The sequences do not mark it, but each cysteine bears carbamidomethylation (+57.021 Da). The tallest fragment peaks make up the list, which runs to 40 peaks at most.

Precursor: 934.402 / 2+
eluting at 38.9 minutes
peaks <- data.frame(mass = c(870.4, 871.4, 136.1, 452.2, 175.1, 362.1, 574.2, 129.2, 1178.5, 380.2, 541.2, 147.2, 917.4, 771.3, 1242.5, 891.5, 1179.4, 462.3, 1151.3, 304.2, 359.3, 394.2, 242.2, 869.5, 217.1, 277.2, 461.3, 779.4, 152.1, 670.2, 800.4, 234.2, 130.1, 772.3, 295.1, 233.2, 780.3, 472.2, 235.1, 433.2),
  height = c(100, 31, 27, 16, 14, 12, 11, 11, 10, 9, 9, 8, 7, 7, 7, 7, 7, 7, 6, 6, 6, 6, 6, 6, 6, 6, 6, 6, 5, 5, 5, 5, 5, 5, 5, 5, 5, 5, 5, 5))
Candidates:
1. ESYVM(ox)PM(ox)NITEFCSK (prob. 99%)
Modifications: oxidation on M5 and oxidation on M7
Calculated monoisotopic mass: 1866.7838 Da
Bond coverage: 9 of 14
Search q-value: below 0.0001
From protein: Transcriptional regulatory protein YpdB (ypdB, P0AE40)
Location: 172-186
Organism: Escherichia coli
Neutral mass: 1866.789 Da
Ions assigned: 870.4 [b7], 871.4 [b7 M+1], 136.1 [Imm-Y], 362.1 [b3-H2O], 129.2 [y1-H2O], 380.2 [b3], 541.2 [y4], 147.2 [y1], 771.3 [y6], 1242.5 [y10], 394.2 [y3], 461.3 [b4-H2O], 670.2 [y5], 234.2 [y2]

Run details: Source organism: Escherichia coli. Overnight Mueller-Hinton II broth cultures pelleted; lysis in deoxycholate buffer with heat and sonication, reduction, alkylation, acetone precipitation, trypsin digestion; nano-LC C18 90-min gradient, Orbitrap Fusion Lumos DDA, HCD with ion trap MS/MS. Conditions of this sample: material: cell pellet; medium: Mueller-Hinton II broth; time: overnight culture. The protein sample was treated with trypsin for digestion. Mass spectrometer: Orbitrap Fusion Lumos. Fragmentation method: HCD. Expect fragment mass errors of up to 0.5 m/z.